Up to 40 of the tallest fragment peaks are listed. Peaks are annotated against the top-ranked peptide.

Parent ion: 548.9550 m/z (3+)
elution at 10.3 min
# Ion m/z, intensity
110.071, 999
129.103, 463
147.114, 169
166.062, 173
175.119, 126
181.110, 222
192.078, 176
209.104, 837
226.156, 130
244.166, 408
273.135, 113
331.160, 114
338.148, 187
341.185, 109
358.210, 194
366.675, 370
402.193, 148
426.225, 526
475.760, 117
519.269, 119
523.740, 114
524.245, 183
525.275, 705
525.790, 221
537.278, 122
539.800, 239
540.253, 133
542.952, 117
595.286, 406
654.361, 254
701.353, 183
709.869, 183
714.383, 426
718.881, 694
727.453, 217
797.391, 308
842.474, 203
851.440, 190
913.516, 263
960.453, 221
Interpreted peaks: [(147.114, "y1"), (244.166, "y2"), (358.210, "y3"), (727.453, "y7"), (842.474, "y8"), (913.516, "y9"), (525.790, "y10(2+)"), (654.361, "y13(2+)"), (718.881, "y14(2+)"), (525.275, "y15(3+)"), (209.104, "b2"), (338.148, "b3"), (595.286, "b6"), (366.675, "b7(2+)"), (402.193, "b8(2+)"), (523.740, "b11(2+)"), (701.353, "b14(2+)"), (129.103, "y1-H2O"), (226.156, "y2-H2O"), (341.185, "y3-NH3"), (709.869, "y14-H2O(2+)"), (181.110, "a2"), (542.952, "p-H2O(3+)"), (110.071, "imm(H)")]
Best candidate: AHESGIHADGALKNPK
Posterior probability: 99%
Lower-ranked matches: n/a
Calculated mass: 1643.8380 Da
Mass error: +3.2 ppm
Share of listed intensity explained: 70%
Bond coverage: 11 of 15
Order taken from the database: S4-I6, G10-A11, L12-K13

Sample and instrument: Sample organism: Desulfofundulus sp. TPOSR. Conditions of this sample: strain: TPOSR (DSM 110707); genome: GCF_011393055.1; material: cells; treatment: lactate (20 mM) as electron donor; time: mid-exponential phase. The digestion used trypsin. For these measurements the instrument was Orbitrap Exploris 480 and fragmentation was done by HCD.